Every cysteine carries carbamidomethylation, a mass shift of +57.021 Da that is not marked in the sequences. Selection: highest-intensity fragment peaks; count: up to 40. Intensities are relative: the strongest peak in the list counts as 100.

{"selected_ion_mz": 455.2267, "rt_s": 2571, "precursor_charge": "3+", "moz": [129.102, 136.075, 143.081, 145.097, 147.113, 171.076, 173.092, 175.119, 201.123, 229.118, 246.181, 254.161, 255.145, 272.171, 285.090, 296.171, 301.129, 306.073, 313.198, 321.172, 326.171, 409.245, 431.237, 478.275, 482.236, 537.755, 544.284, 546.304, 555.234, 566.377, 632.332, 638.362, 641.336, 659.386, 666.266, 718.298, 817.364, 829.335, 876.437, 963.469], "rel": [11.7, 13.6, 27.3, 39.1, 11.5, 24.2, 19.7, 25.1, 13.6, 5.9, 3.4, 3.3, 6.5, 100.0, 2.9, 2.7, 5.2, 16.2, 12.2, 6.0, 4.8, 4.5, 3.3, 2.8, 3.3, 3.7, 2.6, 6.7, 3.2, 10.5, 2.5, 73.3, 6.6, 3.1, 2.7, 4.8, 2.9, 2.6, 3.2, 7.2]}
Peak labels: 145.097 [a2] | 173.092 [b2] | 136.075 [Y immonium] | 129.102 [y1-H2O] | 147.113 [y1] | 963.469 [y8] | 546.304 [y4] | 409.245 [y3] | 537.755 [y9-H2O^2+] | 246.181 [y2] | 482.236 [y8^2+] | 876.437 [y7] | 659.386 [y5]
Best match: TAVESGCIHYVK (0.99)
Modified residues: only the fixed ones; Theoretical neutral mass: 1362.6602 Da; Error: -1.4 ppm; Matched intensity: 26%; Bonds covered: 8 of 11; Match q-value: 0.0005; Neutral mass: 1362.658 Da

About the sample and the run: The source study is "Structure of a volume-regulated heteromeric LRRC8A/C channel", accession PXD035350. Species in the dataset: Homo sapiens and Mus musculus. The peptides come from proteins digested with trypsin. The mass spectrometer was Orbitrap Exploris 480.